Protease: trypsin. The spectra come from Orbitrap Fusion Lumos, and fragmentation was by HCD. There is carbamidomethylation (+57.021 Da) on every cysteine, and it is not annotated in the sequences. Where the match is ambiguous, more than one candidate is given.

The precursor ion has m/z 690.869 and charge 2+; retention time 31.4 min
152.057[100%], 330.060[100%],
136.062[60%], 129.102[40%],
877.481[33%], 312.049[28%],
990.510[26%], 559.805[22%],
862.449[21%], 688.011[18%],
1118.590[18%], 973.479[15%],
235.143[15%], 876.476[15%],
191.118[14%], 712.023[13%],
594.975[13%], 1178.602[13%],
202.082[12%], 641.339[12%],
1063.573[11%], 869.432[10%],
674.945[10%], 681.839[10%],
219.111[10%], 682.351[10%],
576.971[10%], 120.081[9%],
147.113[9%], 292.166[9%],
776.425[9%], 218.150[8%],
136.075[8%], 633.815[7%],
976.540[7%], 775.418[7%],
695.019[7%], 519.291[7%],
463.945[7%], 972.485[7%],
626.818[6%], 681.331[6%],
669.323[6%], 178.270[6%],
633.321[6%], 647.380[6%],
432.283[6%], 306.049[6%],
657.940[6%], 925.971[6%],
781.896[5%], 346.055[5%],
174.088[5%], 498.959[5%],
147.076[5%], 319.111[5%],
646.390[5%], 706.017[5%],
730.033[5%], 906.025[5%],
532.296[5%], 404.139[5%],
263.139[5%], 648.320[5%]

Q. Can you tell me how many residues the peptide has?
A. 12 residues.

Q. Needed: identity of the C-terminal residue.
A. Residue: lysine (K).

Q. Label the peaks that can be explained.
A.
129.102 → y1-18
136.075 → immonium Y
147.113 → y1
218.150 → y2
235.143 → a2
263.139 → b2
432.283 → y4
519.291 → b4
559.805 → y10(2+)
641.339 → y11(2+)
682.351 → parent-17(2+)
775.418 → y7
862.449 → y8
972.485 → y9-18
973.479 → y9-17
990.510 → y9
1118.590 → y10

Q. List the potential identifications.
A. VYKQSDLDTLAK
Confidence: 99%

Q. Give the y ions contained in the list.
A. y1, y2, y4, y7, y8, y9, y10 and y11.

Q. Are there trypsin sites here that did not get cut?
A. 1 altogether: after K3.

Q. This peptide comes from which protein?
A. Ornithine transcarbamylase, mitochondrial (Otc, P11725), residues 142 to 153.

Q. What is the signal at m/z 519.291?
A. At m/z 519.291 the ion is b4, which denotes the first 4 residues (VYKQ), charge 1+.